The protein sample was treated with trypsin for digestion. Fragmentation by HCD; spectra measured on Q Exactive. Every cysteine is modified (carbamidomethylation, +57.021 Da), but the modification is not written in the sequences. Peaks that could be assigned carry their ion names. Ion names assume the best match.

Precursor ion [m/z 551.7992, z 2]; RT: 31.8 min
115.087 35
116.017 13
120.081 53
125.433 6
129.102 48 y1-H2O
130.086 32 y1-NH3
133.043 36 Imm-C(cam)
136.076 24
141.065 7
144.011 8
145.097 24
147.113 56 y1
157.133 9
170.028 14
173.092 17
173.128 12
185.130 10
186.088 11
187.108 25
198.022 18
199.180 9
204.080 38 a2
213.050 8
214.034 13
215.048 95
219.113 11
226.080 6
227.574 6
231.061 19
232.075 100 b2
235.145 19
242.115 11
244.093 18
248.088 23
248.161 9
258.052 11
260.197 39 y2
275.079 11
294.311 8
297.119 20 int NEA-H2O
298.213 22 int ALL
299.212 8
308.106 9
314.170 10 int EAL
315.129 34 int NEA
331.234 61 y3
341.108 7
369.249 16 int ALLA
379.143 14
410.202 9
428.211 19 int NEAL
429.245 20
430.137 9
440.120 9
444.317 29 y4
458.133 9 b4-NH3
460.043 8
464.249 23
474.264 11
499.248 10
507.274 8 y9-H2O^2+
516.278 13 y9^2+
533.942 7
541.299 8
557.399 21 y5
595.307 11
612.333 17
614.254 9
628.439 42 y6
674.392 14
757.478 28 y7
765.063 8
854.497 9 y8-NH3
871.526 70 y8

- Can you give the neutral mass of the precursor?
  It comes to 1101.584 Da, via (m/z − 1.00728) × 2.

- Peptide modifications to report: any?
  No modifications to list.

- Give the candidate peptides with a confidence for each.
  ACNEALLALK
Reliability: almost certain, 99%

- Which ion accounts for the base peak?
  m/z 232.075 = b2; the first 2 residues (AC), charge 1+.

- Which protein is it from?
  Carboxypeptidase B2 (LOC106574315, A0A1S3MQX7), residues 404 to 413; the same sequence is also encoded elsewhere (other genes: 1).

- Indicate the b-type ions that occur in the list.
  b2.